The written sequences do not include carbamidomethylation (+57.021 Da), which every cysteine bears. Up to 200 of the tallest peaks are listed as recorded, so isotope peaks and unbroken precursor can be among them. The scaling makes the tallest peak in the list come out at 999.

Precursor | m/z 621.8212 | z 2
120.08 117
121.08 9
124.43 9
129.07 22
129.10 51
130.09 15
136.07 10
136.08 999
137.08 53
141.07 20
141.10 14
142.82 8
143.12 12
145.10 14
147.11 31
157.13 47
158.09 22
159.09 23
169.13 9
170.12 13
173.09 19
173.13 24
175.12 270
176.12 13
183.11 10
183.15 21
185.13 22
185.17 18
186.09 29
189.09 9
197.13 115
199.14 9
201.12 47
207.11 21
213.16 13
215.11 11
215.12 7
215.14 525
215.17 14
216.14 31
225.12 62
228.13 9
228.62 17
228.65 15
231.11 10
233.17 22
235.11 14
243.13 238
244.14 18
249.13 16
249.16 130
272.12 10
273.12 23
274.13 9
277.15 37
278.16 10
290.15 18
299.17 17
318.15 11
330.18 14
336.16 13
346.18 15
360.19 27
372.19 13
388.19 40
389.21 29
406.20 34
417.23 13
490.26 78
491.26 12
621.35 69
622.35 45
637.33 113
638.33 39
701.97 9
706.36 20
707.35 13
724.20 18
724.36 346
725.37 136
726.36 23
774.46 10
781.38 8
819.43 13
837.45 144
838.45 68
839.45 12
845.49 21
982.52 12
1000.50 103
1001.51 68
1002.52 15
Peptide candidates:
  ELYLSFTVDR 99%
Modifications: none
Share of listed intensity explained: 80%
Cleavages seen: 8 of 9
Labelled peaks:
m/z 175.12: y(1)
m/z 290.15: y(2)
m/z 389.21: y(3)
m/z 490.26: y(4)
m/z 637.33: y(5)
m/z 724.36: y(6)
m/z 837.45: y(7)
m/z 1000.50: y(8)
m/z 243.13: b(2)
m/z 406.20: b(3)
m/z 158.09: y(1)-NH3
m/z 273.12: y(2)-NH3
m/z 372.19: y(3)-NH3
m/z 706.36: y(6)-H2O
m/z 707.35: y(6)-NH3
m/z 819.43: y(7)-H2O
m/z 225.12: b(2)-H2O
m/z 388.19: b(3)-H2O
m/z 215.14: a(2)
m/z 173.13: internal LS-CO
m/z 183.11: internal LS-H2O
m/z 201.12: internal LS
m/z 207.11: internal SF-CO
m/z 235.11: internal SF
m/z 249.16: internal LY-CO
m/z 277.15: internal LY
m/z 336.16: internal SFT
m/z 120.08: Imm-F
m/z 136.08: Imm-Y
m/z 121.08: Imm-F isotope
m/z 137.08: Imm-Y isotope
m/z 176.12: y(1) isotope
m/z 216.14: a(2) isotope
m/z 244.14: b(2) isotope
m/z 274.13: y(2)-NH3 isotope
m/z 278.16: internal LY isotope
m/z 491.26: y(4) isotope
m/z 638.33: y(5) isotope
m/z 725.37: y(6) isotope
m/z 838.45: y(7) isotope
m/z 1001.51: y(8) isotope
m/z 1002.52: y(8) 2nd isotope

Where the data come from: Digestion enzyme: trypsin. Instrument: Q Exactive HF; fragmentation: HCD.